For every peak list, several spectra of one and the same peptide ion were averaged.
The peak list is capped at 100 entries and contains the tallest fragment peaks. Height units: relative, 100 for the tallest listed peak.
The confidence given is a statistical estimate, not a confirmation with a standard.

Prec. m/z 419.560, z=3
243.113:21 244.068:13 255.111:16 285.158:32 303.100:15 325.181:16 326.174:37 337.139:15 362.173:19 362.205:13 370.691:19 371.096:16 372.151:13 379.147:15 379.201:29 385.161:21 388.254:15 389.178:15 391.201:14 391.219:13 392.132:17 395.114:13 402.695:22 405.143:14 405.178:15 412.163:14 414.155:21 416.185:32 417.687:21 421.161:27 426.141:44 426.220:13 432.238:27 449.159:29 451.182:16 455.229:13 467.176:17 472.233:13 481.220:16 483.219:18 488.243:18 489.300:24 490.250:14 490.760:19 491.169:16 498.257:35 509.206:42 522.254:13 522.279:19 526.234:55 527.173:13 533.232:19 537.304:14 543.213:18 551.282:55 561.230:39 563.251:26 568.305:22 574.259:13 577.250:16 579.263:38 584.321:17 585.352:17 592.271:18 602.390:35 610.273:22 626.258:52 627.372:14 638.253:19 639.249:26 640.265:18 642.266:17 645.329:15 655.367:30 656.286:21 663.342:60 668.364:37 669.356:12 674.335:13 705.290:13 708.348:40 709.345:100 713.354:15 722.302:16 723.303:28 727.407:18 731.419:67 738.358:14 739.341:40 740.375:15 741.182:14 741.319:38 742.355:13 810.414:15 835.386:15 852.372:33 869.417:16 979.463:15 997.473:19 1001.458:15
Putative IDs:
1) KMEHELTQLK (99%)
Modifications: none; Molecular formula: C54H93N15O17S; Monoisotopic mass: 1255.6595 Da; Residues whose order the peaks leave open: K1-E3, L9-K10
Explained peaks: 243.113 [b2-NH3]; 255.111 [b4-NH3++]; 372.151 [b3-NH3]; 388.254 [y3]; 389.178 [b3]; 426.220 [b7-H2O++]; 472.233 [ELTQ internal]; 489.300 [y4]; 490.250 [b8-H2O++]; 490.760 [y8-NH3++]; 509.206 [b4-NH3]; 526.234 [b4]; 585.352 [y5-NH3]; 602.390 [y5]; 638.253 [b5-NH3]; 731.419 [y6]; 852.372 [b7-NH3]; 869.417 [b7]; 979.463 [b8-H2O]; 997.473 [b8]

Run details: Biological source: Zea mays. Fragmentation type: CID.